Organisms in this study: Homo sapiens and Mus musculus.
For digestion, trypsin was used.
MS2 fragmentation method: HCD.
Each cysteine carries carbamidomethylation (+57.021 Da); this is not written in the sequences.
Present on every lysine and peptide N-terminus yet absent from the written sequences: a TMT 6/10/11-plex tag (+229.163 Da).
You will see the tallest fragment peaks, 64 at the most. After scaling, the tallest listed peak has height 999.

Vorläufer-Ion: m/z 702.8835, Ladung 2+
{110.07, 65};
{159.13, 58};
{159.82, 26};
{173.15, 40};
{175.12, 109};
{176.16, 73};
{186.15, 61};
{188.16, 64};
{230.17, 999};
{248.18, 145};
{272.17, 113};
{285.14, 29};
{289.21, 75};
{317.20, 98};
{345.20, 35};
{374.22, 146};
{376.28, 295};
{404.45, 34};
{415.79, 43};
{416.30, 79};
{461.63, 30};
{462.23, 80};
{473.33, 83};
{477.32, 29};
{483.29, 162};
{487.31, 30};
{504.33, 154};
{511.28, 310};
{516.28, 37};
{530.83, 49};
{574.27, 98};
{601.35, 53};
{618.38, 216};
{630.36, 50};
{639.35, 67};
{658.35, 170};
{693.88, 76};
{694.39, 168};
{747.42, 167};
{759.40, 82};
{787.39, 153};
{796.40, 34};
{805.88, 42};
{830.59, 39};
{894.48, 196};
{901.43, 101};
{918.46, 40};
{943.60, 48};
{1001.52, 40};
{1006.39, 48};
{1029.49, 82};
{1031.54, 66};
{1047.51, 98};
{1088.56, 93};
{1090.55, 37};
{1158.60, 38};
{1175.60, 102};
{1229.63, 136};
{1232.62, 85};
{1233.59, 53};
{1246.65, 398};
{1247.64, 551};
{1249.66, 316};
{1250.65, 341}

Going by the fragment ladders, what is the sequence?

From precursor m/z 702.8835 and charge 2+, the neutral mass comes to 1403.752 Da.

y series, C-terminal end first, starting from the mass of water plus a proton (19.018):
y1 376.28: +357.26 = K(+229.16)
y2 504.33: +128.05 = Q
y3 618.38: +114.05 = N
y4 747.42: +129.04 = E
y5 894.48: +147.06 = F
y6 1031.54: +137.06 = H
y7 1088.56: +57.02 = G
Intact peptide (MH+) less the final y ion: 316.20 = S with the terminal +229.16

b ladder, starting at 1.007 for a proton, read from the N-terminus:
b1 317.20: +316.19 = S with the terminal +229.16
b2 374.22: +57.02 = G
b3 511.28: +137.06 = H
b4 658.35: +147.07 = F
b5 787.39: +129.04 = E
b6 901.43: +114.04 = N
b7 1029.49: +128.06 = Q
Going from the last b ion to the whole peptide (MH+ minus water): 357.26 = K(+229.16)

SGHFENQK, calculated mass 1403.756 Da, is the peptide that was matched.

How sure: 99%
Labelled peaks:
110.07,imm. H
230.17,intact tag
289.21,a1
317.20,b1
374.22,b2
376.28,y1
483.29,a3
487.31,y2-NH3
504.33,y2
511.28,b3
516.28,y6++
601.35,y3-NH3
618.38,y3
630.36,a4
658.35,b4
693.88,p-H2O++
747.42,y4
759.40,a5
787.39,b5
894.48,y5
901.43,b6
1029.49,b7
1031.54,y6
1088.56,y7